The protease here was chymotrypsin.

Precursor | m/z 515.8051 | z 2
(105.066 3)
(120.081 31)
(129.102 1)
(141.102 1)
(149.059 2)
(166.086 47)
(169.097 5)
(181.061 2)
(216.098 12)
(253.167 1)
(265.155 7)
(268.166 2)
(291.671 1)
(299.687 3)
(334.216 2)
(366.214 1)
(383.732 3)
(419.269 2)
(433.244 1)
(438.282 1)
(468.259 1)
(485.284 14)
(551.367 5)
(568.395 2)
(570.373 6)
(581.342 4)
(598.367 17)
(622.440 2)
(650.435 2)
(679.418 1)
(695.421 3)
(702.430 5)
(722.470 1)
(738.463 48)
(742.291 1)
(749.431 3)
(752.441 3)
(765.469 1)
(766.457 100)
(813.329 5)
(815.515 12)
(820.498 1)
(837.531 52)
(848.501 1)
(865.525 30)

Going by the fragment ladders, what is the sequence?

Taking the precursor at m/z 515.8051 with its charge of 2+, we get a neutral mass of 1029.596 Da.

y series, reading in from the C-terminus, initial value water plus a proton (19.018):
y1 166.086: +147.068 = F
y2 265.155: +99.069 = V
y4 433.244: +168.089 = a gap consistent with A + P
y6 702.430: +269.186 = a gap consistent with L/I + R
y7 815.515: +113.085 = L/I
Taking the last y ion from MH+ leaves 215.09 = a gap consistent with N + T, or Q + S

Here is the b series, read from the N-terminus and starting from a proton (1.007):
b2 216.098: +215.091 = a gap consistent with N + T, or Q + S
b4 485.284: +269.186 = a gap consistent with L/I + R
b5 598.367: +113.083 = L/I
b6 695.421: +97.054 = P
b7 766.457: +71.036 = A
b8 865.525: +99.068 = V
Delta (MH+ - H2O - last b): 147.07 = F

b 485.284 plus y 702.430 differs from the neutral mass plus two protons by 156.10 = R

Partial sequence: {215.091}LRLPAVF. Read L as L or I.

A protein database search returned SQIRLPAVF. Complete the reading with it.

215.091 = SQ (calculated 215.091)
Its calculated mass is 1029.597 Da, and the precursor gives 1029.596.

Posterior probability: 0.99
Annotated peaks: 120.081 is immonium F; 141.102 is PA-CO internal; 166.086 is y1; 169.097 is PA internal; 216.098 is b2; 265.155 is y2; 268.166 is PAV internal; 299.687 is b5(2+); 383.732 is b7(2+); 433.244 is y4; 438.282 is RLPA internal; 468.259 is b4-NH3; 485.284 is b4; 570.373 is a5; 581.342 is b5-NH3; 598.367 is b5; 695.421 is b6; 702.430 is y6; 738.463 is a7; 749.431 is b7-NH3; 766.457 is b7; 815.515 is y7; 837.531 is a8; 848.501 is b8-NH3; 865.525 is b8